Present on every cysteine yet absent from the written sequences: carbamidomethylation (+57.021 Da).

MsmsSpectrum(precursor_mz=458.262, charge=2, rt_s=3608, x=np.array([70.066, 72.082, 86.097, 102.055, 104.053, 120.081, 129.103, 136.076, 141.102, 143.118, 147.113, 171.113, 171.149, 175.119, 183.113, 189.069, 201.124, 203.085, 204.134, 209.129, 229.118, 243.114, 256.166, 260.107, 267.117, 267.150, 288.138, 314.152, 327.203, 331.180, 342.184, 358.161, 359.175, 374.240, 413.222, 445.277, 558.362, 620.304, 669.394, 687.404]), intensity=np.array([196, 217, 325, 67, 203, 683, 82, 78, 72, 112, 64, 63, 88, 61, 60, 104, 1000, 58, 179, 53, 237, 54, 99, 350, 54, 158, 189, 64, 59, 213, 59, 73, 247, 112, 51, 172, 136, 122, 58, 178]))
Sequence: DLEIAGLGK - 99%
Modified residues: none; Chemical formula: C40H70N10O14; Intensity explained: 42%; Protein: Sel1 domain protein repeat-containing protein (Pden_4745, A1BBB2); Protein positions: 75-83; Taxon: Paracoccus denitrificans; Observed mass: 914.509 Da; Stretches of unproven order: D1-L2, G6-L7
Peak labels:
86.097 imm. L/I
102.055 imm. E
129.103 y_1-H2O
147.113 y_1
201.124 a_2
204.134 y_2
229.118 b_2
358.161 b_3
374.240 y_4
445.277 y_5
558.362 y_6
669.394 y_7-H2O
687.404 y_7

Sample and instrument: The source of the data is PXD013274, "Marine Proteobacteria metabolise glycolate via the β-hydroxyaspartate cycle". Taxonomy: Paracoccus denitrificans PD1222. Experimental condition: strain: PD1222; material: cells; time: mid-exponential phase; extract: SDS lysate, tryptic peptides (SP3). Enzyme used for proteolysis: trypsin. Measured on Q Exactive.